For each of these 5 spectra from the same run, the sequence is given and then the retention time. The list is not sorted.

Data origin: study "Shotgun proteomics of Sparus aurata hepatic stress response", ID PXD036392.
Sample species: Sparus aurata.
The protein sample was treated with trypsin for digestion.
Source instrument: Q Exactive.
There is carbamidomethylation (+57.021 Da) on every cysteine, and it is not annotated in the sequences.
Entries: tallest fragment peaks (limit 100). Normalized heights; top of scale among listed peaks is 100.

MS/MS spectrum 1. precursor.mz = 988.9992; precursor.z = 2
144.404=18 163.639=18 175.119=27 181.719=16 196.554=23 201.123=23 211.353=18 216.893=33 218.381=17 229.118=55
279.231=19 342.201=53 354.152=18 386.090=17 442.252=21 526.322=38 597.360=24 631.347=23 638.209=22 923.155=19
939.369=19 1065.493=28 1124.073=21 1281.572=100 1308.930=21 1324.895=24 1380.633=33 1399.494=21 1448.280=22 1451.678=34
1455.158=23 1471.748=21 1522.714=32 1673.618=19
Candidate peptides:
1) DILLAAVSEDSTMTQINR: 99%
Explained peaks:
  175.119 y1
  631.347 y5
  1065.493 y9
  1281.572 y11
  1380.633 y12
  1451.678 y13
  1522.714 y14
  229.118 b2
  342.201 b3
  526.322 b5
  597.360 b6
  201.123 a2
Recorded at 126.6 min

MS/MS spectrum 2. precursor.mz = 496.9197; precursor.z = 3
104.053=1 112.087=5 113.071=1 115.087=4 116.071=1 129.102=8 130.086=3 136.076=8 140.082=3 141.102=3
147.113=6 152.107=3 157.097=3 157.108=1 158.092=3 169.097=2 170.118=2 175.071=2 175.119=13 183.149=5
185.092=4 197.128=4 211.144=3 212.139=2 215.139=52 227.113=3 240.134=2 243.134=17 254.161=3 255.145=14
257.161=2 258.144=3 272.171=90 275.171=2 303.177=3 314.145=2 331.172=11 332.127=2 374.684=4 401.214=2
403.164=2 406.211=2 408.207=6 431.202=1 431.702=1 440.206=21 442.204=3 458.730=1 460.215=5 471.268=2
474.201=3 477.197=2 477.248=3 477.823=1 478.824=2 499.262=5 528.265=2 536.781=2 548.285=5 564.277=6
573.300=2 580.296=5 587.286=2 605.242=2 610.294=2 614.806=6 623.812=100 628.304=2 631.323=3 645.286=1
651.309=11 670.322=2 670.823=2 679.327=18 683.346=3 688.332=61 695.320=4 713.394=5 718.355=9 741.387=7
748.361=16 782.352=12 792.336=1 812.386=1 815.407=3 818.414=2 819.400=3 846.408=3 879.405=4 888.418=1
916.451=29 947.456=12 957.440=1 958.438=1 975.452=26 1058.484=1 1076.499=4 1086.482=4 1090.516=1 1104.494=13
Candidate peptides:
1) LESSRPAPSYEPR: 99%
Explained peaks:
  175.119 y1
  272.171 y2
  401.214 y3
  564.277 y4
  651.309 y5
  748.361 y6
  374.684 y6(2+)
  819.400 y7
  916.451 y8
  458.730 y8(2+)
  536.781 y9(2+)
  580.296 y10(2+)
  623.812 y11(2+)
  688.332 y12(2+)
  243.134 b2
  573.300 b5
  741.387 b7
  157.108 y1-18
  158.092 y1-17
  254.161 y2-18
  255.145 y2-17
  528.265 y9-17(2+)
  614.806 y11-18(2+)
  679.327 y12-18(2+)
  215.139 a2
  713.394 a7
  141.102 PA-28 internal
  157.097 PS-28 internal
  169.097 PA internal
  175.071 SS internal
  185.092 PS internal
  331.172 SSR internal
  460.215 ESSR internal
  477.197 PSYE internal
  645.286 PAPSYE internal
  112.087 imm(R-17)
  136.076 imm(Y)
Recorded at 23.3 min

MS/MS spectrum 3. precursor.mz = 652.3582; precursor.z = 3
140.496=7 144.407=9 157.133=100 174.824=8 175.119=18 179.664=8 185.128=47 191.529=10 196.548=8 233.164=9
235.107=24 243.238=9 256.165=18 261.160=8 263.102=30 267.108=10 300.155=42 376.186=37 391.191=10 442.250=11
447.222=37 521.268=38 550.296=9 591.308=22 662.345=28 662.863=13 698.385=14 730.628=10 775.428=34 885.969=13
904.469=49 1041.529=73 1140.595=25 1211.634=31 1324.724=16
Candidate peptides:
1) ALDFLAIAVHELASISER: 99%
Explained peaks:
  175.119 y1
  391.191 y3
  591.308 y5
  662.345 y6
  775.428 y7
  904.469 y8
  1041.529 y9
  521.268 y9(2+)
  1140.595 y10
  1211.634 y11
  1324.724 y12
  662.863 y12(2+)
  698.385 y13(2+)
  885.969 y16(2+)
  185.128 b2
  300.155 b3
  447.222 b4
  157.133 a2
  233.164 FL-28 internal
  235.107 DF-28 internal
  256.165 AIA internal
  261.160 FL internal
  263.102 DF internal
  267.108 HE internal
  376.186 LDF internal
Recorded at 150.1 min

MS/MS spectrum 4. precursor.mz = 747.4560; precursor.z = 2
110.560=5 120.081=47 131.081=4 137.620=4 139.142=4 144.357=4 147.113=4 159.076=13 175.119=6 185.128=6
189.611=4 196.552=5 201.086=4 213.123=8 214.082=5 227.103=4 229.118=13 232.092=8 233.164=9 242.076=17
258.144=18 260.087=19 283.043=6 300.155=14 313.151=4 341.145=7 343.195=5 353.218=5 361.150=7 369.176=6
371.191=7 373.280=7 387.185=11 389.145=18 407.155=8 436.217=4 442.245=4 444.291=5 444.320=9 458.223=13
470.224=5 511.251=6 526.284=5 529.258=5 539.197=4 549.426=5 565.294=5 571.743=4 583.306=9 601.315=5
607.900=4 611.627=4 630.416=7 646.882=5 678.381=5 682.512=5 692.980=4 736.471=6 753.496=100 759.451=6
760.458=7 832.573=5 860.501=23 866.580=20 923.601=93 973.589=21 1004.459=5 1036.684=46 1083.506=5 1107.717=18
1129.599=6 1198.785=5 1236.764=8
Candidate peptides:
1) SAVEALGLPVLGVLR: 99%
Explained peaks:
  175.119 y1
  444.291 y4
  753.496 y7
  866.580 y8
  923.601 y9
  1036.684 y10
  1107.717 y11
  1236.764 y12
  159.076 b2
  258.144 b3
  387.185 b4
  458.223 b5
  736.471 y7-17
  369.176 b4-18
  131.081 a2
  185.128 AL internal
  201.086 EA internal
  229.118 VE internal
  300.155 AVE internal
  371.191 AVEA internal
Likely co-fragmented peptide: DGSFILTESVAILK, charge 2, m/z 746.92; its peaks: y1 147.113, b3 260.087, y3 373.280, b4 407.155, y4 444.320, y6 630.416, y8 860.501, y9 973.589
Recorded at 143.1 min

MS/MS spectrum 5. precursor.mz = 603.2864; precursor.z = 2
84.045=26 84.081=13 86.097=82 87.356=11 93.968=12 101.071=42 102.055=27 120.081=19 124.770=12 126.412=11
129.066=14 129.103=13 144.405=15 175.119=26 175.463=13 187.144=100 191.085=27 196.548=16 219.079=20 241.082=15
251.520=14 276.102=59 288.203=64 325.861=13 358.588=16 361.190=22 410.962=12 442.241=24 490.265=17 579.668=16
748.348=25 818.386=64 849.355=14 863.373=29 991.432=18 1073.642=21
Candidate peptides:
1) TIQDEESDLR: 99%
Explained peaks:
  175.119 y1
  288.203 y2
  490.265 y4
  748.348 y6
  863.373 y7
  991.432 y8
  187.144 a2
  84.045 imm(E-18)
  86.097 imm(L/I)
  101.071 imm(Q)
  102.055 imm(E)
Recorded at 36.1 min